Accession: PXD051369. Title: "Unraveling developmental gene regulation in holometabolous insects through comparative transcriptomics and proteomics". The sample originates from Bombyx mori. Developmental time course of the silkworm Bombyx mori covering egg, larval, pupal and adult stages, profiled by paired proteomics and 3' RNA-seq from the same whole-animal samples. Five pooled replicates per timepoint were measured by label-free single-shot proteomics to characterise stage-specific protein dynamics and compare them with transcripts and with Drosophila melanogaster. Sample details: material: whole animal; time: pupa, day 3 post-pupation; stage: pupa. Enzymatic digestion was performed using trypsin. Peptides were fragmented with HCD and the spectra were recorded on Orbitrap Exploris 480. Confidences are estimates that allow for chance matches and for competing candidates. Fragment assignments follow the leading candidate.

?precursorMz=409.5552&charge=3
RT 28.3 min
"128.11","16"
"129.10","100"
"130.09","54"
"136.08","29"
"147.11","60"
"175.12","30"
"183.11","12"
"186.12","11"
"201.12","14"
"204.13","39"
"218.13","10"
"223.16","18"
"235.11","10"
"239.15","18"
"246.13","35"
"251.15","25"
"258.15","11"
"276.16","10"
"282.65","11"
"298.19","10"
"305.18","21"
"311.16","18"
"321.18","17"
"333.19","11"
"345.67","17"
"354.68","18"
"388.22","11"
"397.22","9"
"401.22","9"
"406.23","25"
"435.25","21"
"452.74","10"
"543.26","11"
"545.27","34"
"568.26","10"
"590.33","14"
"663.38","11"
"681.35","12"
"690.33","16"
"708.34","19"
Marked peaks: 147.11 -> y1 +K; 204.13 -> y2 +G; 305.18 -> y3 +T; 406.23 -> y4 +T; 298.19 -> b2 +(ac)-VR; 435.25 -> b3 +H; 218.13 -> b3^2; 282.65 -> b4^2 +E; 311.16 -> b5^2 +G; 708.34 -> b6 +S; 354.68 -> b6^2; 129.10 -> y1-H2O; 130.09 -> y1-NH3; 186.12 -> y2-H2O; 388.22 -> y4-H2O; 690.33 -> b6-H2O; 345.67 -> b6-H2O^2; 452.74 -> b8-H2O^2; 183.11 -> int. SL-H2O; 201.12 -> int. SL; 258.15 -> int. GSL
Leading candidate: (ac)-VRHEGSLTTGK (0.90)
Mods: acetylation on the N-terminus
Precursor mass error: +1.8 ppm
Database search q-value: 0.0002
Measured neutral mass: 1225.644 Da
Residues the ladder does not order: V1-R2